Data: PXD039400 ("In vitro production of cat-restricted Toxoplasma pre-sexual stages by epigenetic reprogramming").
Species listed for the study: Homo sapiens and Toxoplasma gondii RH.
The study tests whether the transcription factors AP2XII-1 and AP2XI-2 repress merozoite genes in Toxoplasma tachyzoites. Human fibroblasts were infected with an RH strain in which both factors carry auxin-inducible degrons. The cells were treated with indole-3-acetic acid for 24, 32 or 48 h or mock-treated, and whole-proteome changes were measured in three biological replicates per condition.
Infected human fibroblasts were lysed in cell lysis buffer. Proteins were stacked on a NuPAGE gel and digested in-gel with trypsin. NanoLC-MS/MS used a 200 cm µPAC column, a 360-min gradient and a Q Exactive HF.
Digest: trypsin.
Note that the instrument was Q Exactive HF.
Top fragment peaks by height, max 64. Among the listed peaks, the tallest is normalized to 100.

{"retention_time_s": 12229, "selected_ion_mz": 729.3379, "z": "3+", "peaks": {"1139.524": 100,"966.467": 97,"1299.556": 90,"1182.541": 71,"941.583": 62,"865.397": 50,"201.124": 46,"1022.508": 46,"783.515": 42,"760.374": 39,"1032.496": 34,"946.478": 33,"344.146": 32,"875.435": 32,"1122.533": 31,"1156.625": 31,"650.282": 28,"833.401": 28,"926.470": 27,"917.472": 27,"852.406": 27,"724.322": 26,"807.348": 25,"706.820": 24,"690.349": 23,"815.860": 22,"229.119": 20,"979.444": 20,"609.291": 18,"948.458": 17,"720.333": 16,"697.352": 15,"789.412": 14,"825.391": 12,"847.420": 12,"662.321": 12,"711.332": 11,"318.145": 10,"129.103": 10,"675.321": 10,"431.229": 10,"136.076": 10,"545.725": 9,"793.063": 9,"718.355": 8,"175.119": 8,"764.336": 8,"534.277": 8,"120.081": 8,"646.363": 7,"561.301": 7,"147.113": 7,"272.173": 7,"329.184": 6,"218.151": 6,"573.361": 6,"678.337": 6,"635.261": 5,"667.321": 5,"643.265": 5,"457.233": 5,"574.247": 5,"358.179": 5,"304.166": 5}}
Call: DLDLVW[Dioxidation]LC[Carbamidomethyl]GTEKDFDEAK (prob. 90%)
Modifications: dioxidation on W6 and carbamidomethylation on C8
Precursor mass error: +1.5 ppm
Bond coverage: 12 of 17
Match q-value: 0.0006
Source protein: Protein disulfide-isomerase (BN1205_009420, A0A0F7UU04)
Location: 242-259
Protein's organism: Toxoplasma gondii
Residues the ladder does not order: D1-L2, G9-E11, F14-E16
Labelled peaks: y10 at 1139.52 | y11 at 1299.56 | y14²⁺ at 865.40 | a2 at 201.12 | b3 at 344.15 | y11²⁺ at 650.28 | y7 at 852.41 | y6 at 724.32 | y13-NH3²⁺ at 807.35 | y12²⁺ at 706.82 | y13²⁺ at 815.86 | b2 at 229.12 | y16²⁺ at 979.44 | y5 at 609.29 | y1-H2O at 129.10 | int. LVW[Dioxidation] at 431.23 | imm F at 120.08 | y1 at 147.11 | y3-H2O at 329.18 | y2 at 218.15 | b4 at 457.23